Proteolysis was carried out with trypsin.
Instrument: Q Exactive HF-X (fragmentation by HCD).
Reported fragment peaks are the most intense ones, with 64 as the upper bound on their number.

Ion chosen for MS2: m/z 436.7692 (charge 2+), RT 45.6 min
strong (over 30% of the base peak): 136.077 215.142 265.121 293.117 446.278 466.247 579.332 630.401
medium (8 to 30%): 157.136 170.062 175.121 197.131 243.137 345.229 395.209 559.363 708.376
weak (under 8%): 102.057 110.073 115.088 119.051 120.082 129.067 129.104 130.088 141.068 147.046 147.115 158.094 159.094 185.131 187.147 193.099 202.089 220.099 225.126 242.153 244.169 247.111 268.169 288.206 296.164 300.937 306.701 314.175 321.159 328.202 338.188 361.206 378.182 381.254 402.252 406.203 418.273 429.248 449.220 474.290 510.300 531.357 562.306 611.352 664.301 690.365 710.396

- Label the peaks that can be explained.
  175.121 y1 +R, 288.206 y2 +L, 345.229 y3 +G, 446.278 y4 +T, 559.363 y5 +I, 630.401 y6 +A, 243.137 b2 +EL, 314.175 b3 +A, 158.094 y1-NH3, 328.202 y3-NH3, 429.248 y4-NH3, 306.701 y6-H2O²⁺, 225.126 b2-H2O, 296.164 b3-H2O, 510.300 b5-H2O, 102.057 a1, 215.142 a2

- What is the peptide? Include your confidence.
  1. ELAITGLR (secure)

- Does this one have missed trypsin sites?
  Zero.